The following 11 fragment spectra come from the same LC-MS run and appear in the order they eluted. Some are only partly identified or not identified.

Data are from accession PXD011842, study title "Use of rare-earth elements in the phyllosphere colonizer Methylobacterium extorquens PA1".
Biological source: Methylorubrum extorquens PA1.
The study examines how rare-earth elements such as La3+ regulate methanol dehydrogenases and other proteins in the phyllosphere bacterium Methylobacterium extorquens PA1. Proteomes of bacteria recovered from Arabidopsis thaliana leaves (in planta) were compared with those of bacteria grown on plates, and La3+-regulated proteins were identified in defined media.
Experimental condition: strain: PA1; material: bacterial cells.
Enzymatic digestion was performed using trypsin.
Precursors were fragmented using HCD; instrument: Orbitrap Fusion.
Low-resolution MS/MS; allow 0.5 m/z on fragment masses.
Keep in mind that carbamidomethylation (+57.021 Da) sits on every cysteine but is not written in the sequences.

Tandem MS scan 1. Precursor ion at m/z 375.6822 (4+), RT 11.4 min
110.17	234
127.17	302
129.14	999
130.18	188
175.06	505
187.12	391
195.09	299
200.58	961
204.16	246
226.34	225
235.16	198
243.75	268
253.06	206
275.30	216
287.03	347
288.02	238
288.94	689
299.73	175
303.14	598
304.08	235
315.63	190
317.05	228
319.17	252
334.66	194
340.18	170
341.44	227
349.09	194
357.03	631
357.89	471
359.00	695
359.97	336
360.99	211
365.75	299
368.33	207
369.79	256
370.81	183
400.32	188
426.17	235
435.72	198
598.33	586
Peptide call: unknown
Precursor neutral mass: 1498.700 Da

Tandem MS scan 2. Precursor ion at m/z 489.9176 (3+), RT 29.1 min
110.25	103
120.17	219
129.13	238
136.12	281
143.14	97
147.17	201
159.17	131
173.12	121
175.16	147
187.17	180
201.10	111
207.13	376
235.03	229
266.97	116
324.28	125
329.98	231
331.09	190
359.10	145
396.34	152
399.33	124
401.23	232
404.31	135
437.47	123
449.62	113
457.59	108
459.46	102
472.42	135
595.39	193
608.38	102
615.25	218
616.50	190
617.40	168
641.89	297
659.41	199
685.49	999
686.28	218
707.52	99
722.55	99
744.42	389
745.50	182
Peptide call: no peptide assigned
Precursor neutral mass: 1466.731 Da

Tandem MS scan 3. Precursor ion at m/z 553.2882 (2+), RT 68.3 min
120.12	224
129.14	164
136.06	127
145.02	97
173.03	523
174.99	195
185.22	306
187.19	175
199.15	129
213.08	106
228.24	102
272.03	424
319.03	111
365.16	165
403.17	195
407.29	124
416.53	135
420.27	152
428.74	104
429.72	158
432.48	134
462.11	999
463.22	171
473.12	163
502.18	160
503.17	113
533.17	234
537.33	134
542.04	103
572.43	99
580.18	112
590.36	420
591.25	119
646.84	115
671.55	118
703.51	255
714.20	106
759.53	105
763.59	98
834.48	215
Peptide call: not identified
Precursor neutral mass: 1104.562 Da

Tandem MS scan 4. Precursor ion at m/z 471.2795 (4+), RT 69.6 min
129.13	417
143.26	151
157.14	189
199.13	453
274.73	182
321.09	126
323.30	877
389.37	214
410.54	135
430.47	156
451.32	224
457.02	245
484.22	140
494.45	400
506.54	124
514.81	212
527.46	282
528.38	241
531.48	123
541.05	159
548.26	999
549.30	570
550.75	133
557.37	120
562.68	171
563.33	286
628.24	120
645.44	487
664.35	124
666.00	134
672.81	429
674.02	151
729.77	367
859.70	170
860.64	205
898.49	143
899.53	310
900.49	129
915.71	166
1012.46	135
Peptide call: LIDKGHLYLAIPPLYR (0.90)
Precursor mass error: +0.7 ppm
Protein: DNA topoisomerase 4 subunit B (parE, A0AAX3WA19)
Precursor neutral mass: 1881.089 Da
Order not shown by the fragments: L1-H6, Y8-A10, L14-R16
Assigned peaks: 548.26 is y4; 323.30 is y5²⁺; 645.44 is y5; 199.13 is a2; 527.46 is b5 or b9²⁺; 451.32 is y3; 389.37 is b7²⁺; 157.14 is y1-H2O; 274.73 is y4²⁺; 562.68 is b10²⁺; 664.35 is b6

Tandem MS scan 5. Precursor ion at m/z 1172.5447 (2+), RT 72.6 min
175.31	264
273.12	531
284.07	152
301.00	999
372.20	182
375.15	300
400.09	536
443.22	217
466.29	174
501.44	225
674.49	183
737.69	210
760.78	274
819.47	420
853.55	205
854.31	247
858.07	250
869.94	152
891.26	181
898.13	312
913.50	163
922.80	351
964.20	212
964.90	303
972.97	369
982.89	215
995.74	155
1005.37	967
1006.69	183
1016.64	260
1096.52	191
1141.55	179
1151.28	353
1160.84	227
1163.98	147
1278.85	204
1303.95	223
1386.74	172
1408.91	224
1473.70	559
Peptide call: NWVTPDGTPGPTGEGGFIGEAER (0.90)
Precursor mass error: -0.8 ppm
Precursor neutral mass: 2343.075 Da
Order not shown by the fragments: N1-W2, P5-T8, P9-F17, I18-E20, A21-E22
Assigned peaks: 301.00 is b2; 1473.70 is y15; 400.09 is b3; 273.12 is a2; 972.97 is y20²⁺; 922.80 is y19²⁺; 375.15 is y3; 175.31 is y1; 854.31 is b8-NH3; 501.44 is b4; 964.20 is y20-H2O²⁺; 737.69 is y15²⁺; 853.55 is b8-H2O; 674.49 is y6; 372.20 is a3; 913.50 is y19-H2O²⁺; 284.07 is b2-NH3

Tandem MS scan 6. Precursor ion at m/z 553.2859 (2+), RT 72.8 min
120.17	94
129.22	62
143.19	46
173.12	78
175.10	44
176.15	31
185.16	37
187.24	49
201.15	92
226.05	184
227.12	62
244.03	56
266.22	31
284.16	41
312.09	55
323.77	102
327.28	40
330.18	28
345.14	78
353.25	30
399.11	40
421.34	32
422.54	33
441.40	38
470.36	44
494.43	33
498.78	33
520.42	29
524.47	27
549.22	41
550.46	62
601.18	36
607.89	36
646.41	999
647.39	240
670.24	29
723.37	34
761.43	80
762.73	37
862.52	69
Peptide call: no peptide assigned
Precursor neutral mass: 1104.557 Da

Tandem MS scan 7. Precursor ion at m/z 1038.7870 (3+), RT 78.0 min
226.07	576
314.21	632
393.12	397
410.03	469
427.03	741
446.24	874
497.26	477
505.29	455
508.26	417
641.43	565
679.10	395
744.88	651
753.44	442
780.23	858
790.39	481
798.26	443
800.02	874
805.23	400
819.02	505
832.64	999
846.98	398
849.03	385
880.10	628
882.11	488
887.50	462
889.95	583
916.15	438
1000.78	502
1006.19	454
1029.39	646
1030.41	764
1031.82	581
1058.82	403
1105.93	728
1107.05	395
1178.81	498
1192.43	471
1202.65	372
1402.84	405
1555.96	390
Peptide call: no reliable match
Precursor neutral mass: 3113.339 Da

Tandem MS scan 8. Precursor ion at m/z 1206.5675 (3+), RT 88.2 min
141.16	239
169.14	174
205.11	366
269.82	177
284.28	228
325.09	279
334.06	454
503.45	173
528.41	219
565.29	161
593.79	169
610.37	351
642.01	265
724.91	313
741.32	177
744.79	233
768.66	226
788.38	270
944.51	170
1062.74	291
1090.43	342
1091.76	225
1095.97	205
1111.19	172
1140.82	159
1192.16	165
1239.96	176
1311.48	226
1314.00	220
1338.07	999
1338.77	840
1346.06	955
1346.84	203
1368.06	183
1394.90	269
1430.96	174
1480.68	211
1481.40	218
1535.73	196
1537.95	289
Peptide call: no peptide assigned
Precursor neutral mass: 3616.681 Da

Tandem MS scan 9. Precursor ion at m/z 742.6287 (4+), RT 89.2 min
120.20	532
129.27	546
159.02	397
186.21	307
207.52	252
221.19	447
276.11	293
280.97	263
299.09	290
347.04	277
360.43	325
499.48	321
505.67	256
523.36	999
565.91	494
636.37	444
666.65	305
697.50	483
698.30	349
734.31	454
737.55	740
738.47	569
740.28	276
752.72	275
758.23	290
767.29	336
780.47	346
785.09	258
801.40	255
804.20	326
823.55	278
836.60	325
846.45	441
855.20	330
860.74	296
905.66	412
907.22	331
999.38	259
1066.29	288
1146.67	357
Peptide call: TFKPEQQDALTETFGKYFVTLYANR (0.90)
Precursor mass error: +1.4 ppm
Precursor neutral mass: 2966.486 Da
Order not shown by the fragments: T1-F2, K3-L10, E12-T13, G15-K16, Y17-F18, A23-R25
Assigned peaks: 523.36 is y4; 737.55 is y6; 120.20 is F immonium; 221.19 is a2; 636.37 is y5; 905.66 is y15²⁺; 1146.67 is y9; 907.22 is y23³⁺; 855.20 is y14²⁺; 360.43 is y3; 836.60 is y7; 666.65 is y11²⁺; 740.28 is y12²⁺

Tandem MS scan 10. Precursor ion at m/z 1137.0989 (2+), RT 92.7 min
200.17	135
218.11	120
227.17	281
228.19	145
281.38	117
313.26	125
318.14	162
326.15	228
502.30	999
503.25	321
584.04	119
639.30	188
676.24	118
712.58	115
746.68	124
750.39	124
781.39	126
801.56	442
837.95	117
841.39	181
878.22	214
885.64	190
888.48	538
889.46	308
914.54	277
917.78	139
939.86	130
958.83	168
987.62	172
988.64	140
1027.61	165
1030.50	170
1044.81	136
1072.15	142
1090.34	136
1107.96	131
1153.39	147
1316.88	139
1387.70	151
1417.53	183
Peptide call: unknown
Precursor neutral mass: 2272.183 Da

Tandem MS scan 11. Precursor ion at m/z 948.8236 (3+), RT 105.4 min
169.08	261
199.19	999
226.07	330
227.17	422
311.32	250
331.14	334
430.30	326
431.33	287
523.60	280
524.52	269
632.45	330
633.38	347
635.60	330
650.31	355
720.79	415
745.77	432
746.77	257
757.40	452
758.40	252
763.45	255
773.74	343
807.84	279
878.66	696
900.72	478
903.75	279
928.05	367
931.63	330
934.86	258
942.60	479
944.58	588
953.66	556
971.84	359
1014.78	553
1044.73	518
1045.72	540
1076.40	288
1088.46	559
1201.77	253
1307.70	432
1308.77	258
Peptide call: LLTDNLFSWFDGKGPVTPVPETPWK (0.90)
Precursor mass error: -1.6 ppm
Protein: 2-hydroxyacid dehydrogenase (BK022_02600, A0A1S1PD75)
Precursor neutral mass: 2843.449 Da
Order not shown by the fragments: T3-D4, S8-K13, G14-T17, P18-V19, P20-T22, P23-K25
Assigned peaks: 199.19 is a2; 1088.46 is y19²⁺; 953.66 is y8; 1014.78 is y18²⁺; 1044.73 is b19²⁺; 757.40 is y6; 1307.70 is y12; 227.17 is b2; 430.30 is y3; 1308.77 is y12 M+1; 763.45 is y20³⁺; 1201.77 is y21²⁺; 758.40 is y6 M+1